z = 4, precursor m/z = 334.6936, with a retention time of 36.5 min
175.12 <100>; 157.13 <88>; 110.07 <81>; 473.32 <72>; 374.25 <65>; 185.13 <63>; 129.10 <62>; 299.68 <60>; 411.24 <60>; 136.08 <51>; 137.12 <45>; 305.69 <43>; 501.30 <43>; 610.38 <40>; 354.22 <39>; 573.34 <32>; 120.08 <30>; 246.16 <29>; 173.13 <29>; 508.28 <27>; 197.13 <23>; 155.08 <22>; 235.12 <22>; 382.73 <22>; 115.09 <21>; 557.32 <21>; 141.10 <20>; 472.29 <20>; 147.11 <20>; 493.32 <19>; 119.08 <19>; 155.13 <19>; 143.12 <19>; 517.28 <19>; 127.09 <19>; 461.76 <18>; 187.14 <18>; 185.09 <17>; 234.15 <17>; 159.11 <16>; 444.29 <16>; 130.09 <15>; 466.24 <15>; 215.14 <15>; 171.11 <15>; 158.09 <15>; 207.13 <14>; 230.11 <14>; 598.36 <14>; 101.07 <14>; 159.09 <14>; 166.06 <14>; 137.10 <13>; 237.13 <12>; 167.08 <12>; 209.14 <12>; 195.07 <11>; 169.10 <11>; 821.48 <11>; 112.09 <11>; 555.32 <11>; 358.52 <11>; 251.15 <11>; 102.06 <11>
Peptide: ALTQTGGPHVKAR
Posterior probability: 99%
Competing matches: none close
Modified residues: none; Formula: C57H98N20O17; Theoretical neutral mass: 1334.7419 Da; Matched intensity: 54%; Bonds covered: 10 of 12; From protein: Filamin-A (FLNA, P21333); Location: 1284-1296; Species: Homo sapiens; Residues whose order the peaks leave open: A1-L2, T3-Q4
Marked peaks: 101.07 imm Q | 110.07 imm H | 112.09 imm R-NH3 | 127.09 int(GP-CO) | 155.08 int(GP) | 157.13 a2 | 158.09 y1-NH3 | 175.12 y1 | 185.13 b2 | 187.14 int(LT-CO) | 197.13 int(LT-H2O) | 207.13 int(PH-CO) | 209.14 int(HV-CO) | 215.14 int(LT) | 230.11 int(TQ) | 235.12 int(PH) | 237.13 int(HV) | 246.16 y2 | 305.69 y5(2+) | 354.22 y6(2+) | 374.25 y3 | 382.73 y7(2+) | 411.24 y8(2+) | 461.76 y9(2+) | 473.32 y4 | 517.28 y10-NH3(2+) | 610.38 y5 | 821.48 y8

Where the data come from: The material is from Homo sapiens. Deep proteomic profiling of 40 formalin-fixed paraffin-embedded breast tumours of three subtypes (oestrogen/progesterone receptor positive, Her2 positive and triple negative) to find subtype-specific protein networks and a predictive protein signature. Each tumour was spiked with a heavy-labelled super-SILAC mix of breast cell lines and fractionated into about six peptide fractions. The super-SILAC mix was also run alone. Experimental condition: material: breast tumour tissue (FFPE) spiked with super-SILAC mix. Digestion enzyme: trypsin. These are HCD spectra.